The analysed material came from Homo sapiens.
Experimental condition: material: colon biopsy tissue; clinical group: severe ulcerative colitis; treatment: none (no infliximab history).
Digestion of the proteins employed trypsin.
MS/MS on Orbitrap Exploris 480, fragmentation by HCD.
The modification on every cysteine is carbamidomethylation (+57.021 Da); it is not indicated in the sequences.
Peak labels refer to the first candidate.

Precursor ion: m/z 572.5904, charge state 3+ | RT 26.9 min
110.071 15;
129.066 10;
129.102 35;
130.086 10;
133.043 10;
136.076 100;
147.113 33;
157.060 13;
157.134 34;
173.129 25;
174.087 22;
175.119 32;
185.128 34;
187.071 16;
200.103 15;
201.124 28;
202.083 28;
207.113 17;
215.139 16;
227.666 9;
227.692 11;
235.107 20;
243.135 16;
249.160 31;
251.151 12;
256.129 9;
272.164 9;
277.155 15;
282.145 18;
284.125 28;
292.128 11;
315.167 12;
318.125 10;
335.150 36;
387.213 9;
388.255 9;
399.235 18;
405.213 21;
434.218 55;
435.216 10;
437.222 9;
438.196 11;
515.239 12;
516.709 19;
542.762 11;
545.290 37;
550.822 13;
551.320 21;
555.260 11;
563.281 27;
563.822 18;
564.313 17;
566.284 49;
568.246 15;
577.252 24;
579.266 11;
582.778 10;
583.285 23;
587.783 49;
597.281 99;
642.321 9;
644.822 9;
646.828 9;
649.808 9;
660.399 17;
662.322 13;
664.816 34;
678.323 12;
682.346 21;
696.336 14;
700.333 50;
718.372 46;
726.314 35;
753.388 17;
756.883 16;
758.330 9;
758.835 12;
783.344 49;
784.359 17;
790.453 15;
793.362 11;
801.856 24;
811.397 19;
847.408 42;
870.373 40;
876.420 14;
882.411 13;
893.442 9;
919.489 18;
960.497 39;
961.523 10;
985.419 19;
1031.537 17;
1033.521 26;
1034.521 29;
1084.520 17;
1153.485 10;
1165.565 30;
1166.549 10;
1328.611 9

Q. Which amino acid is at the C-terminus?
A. R, arginine.

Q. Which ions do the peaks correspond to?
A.
- y1, 175.119
- y2, 335.150
- y3, 434.218
- y4, 597.281
- y5, 726.314
- y6, 783.344
- y7, 870.373
- y8, 985.419
- y10, 1153.485
- y10 2+, 577.252
- y14 2+, 801.856
- b2, 277.155
- b3, 405.213
- b5, 563.281
- y2-NH3, 318.125
- y4-H2O, 579.266
- y10-H2O 2+, 568.246
- b6-H2O, 642.321
- a2, 249.160
- int. ASP, 256.129
- int. PAD, 284.125
- imm C(cam), 133.043
- imm Y, 136.076

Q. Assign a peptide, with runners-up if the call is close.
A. LYQASPADSGEYVCR 99%

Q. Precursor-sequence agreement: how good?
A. Taking 572.5946 as the calculated m/z, the error equals -7.4 ppm.

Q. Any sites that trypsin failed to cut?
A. Zero missed sites.

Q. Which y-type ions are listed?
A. y1, y2, y3, y4, y5, y6, y7, y8, y10 and y14.

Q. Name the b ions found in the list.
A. b2, b3 and b5.